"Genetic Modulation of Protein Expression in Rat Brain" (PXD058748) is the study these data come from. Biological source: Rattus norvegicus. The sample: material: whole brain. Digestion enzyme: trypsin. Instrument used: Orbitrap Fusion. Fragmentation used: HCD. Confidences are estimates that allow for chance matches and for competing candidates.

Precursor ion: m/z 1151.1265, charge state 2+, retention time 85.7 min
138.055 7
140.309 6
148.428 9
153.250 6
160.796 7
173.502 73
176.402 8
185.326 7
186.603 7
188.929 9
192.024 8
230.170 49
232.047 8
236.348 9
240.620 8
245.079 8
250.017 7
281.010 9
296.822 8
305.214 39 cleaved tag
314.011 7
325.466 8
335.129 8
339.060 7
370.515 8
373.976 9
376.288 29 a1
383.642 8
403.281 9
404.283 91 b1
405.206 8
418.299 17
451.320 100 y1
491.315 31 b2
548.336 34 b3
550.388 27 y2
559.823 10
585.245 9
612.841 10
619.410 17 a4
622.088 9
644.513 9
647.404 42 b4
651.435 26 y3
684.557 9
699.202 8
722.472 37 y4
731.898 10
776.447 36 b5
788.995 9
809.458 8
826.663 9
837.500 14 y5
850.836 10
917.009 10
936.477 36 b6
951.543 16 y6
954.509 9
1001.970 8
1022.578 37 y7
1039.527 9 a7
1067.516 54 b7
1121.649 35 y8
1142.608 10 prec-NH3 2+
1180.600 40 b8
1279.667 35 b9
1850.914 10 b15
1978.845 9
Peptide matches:
- [TMTpro]-VSGVEC[Carbamidomethyl]MIVANDATVK[TMTpro] (99%)
Mods: a TMTpro tag on the N-terminus, carbamidomethylation on C6 and a TMTpro tag on K16
Chemical formula: C86[13C]14H171N21[15N]4O31S2
Calculated mass: 2300.2365 Da
Error: +0.8 ppm
Share of listed intensity explained: 62%
Bonds covered: 15 of 15
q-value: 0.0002
Protein: Methylcrotonoyl-CoA carboxylase beta chain, mitochondrial (Mccc2, Q5XIT9)
Location: 126-141
Organism: Rattus norvegicus